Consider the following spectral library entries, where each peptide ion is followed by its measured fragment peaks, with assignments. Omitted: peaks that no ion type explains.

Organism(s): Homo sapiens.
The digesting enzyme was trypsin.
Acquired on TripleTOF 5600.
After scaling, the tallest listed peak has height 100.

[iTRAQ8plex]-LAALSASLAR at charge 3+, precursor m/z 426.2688
```text
	175.1205 = 32 y1
	229.1297 = 18 y2-NH3
	305.2106 = 27 cleaved tag
	342.2137 = 11 y3-NH3
	359.2348 = 11 y3
	418.2901 = 100 b1
	446.2681 = 29 y4
	461.3450 = 18 a2
	489.3344 = 78 b2
	500.2824 = 11 y5-NH3
	517.3074 = 17 y5
	532.3788 = 14 a3
	560.3676 = 73 b3
	586.3367 = 7 y6-H2O
	587.3060 = 7 y6-NH3
	604.3373 = 61 y6
	717.4239 = 18 y7
```
Reliability: almost certain

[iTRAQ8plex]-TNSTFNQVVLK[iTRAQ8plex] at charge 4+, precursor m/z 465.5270
```text
	406.2617 = 22 b1
	451.3133 = 100 y1
	520.2987 = 26 b2
	564.3987 = 58 y2
	589.3195 = 22 b3-H2O
	607.3356 = 12 b3
	663.4720 = 26 y3
	690.3679 = 19 b4-H2O
	762.5271 = 10 y4
```
Reliability: almost certain

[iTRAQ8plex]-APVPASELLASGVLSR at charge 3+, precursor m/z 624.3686
```text
	141.1024 = 9 internal-PA-CO
	158.0947 = 4 y1-NH3
	169.0988 = 10 internal-PA
	175.1205 = 12 y1
	199.0724 = 6 internal-SE-H2O
	217.0836 = 6 internal-SE
	238.1203 = 18 internal-PAS-H2O
	244.1312 = 6 internal-SGV
	245.1258 = 6 y2-NH3
	256.1287 = 8 internal-PAS
	262.1526 = 8 y2
	305.2132 = 5 cleaved tag
	315.1686 = 3 internal-ASGV
	330.1683 = 3 internal-SEL
	348.2547 = 3 a1
	358.2097 = 6 y3-NH3
	375.2407 = 10 y3
	376.2477 = 71 b1
	385.1744 = 12 internal-PASE
	473.3040 = 8 b2
	474.3049 = 8 y4
	498.2590 = 4 internal-PASEL
	514.3019 = 2 y5-NH3
	531.3249 = 34 y5
	544.3730 = 13 a3
	572.3682 = 100 b3
	600.3482 = 2 y6-H2O
	618.3547 = 50 y6
	669.4242 = 5 b4
	671.3862 = 6 y7-H2O
	689.3924 = 72 y7
	740.4590 = 16 b5
	784.4622 = 4 y8-H2O
	802.4736 = 46 y8
	809.4786 = 10 b6-H2O
	827.4886 = 3 b6
	915.5636 = 13 y9
	928.5382 = 2 a7
	938.5271 = 11 b7-H2O
	956.5320 = 41 b7
	1044.5956 = 4 y10
	1069.6179 = 17 b8
	1131.6351 = 5 y11
	1202.6780 = 2 y12
	1299.7198 = 3 y13
```
Reliability: almost certain

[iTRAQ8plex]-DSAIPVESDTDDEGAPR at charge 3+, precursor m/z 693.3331
```text
	169.1331 = 32 internal-PV-CO
	197.1257 = 20 internal-PV
	255.1459 = 21 y2-NH3
	272.1700 = 14 y2
	326.1821 = 13 y3-NH3
	400.2284 = 10 y4
	420.2420 = 23 b1
	479.2723 = 6 a2
	529.2816 = 17 y5
	560.2904 = 7 b3-H2O
	578.3064 = 100 b3
	644.3025 = 15 y6
	663.3917 = 12 a4
	691.3859 = 71 b4
	860.3856 = 21 y8
	887.5090 = 3 b6
	957.3741 = 3 y9-H2O
	1044.4340 = 3 y10-H2O
	1062.4133 = 11 y10
	1173.4470 = 6 y11-H2O
	1191.4545 = 10 y11
	1218.6160 = 3 b9
	1272.5183 = 6 y12-H2O
	1290.5634 = 6 y12
```
Reliability: almost certain

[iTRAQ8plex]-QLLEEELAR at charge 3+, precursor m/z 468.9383
```text
	158.0916 = 7 y1-NH3
	175.1201 = 17 y1
	185.1298 = 2 internal-LA
	215.1405 = 6 internal-LE-CO
	229.1280 = 4 y2-NH3
	231.0990 = 4 internal-EE-CO
	241.0832 = 9 internal-EE-H2O
	243.1358 = 7 internal-LE
	246.1577 = 12 y2
	259.0941 = 8 internal-EE
	342.2128 = 3 y3-NH3
	359.2443 = 14 y3
	370.1255 = 6 internal-EEE-H2O
	388.1357 = 4 internal-EEE
	405.2799 = 7 a1
	433.2698 = 100 b1
	488.2828 = 12 y4
	518.3539 = 12 a2
	529.3272 = 2 b2-NH3
	546.3559 = 42 b2
	599.3242 = 6 y5-H2O
	617.3305 = 22 y5
	659.4380 = 4 b3
	728.3694 = 6 y6-H2O
	729.3491 = 2 y6-NH3
	746.3684 = 32 y6
	859.4581 = 8 y7
```
Reliability: almost certain

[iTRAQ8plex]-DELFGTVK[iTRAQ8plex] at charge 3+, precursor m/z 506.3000
```text
	305.2102 = 20 cleaved tag
	419.2522 = 17 y5-H2O(2+)
	420.2393 = 50 b1
	451.3164 = 100 y1
	549.2786 = 26 b2
	550.3859 = 12 y2
	662.3617 = 28 b3
	708.4439 = 5 y4
	866.4454 = 3 b5
```
Reliability: almost certain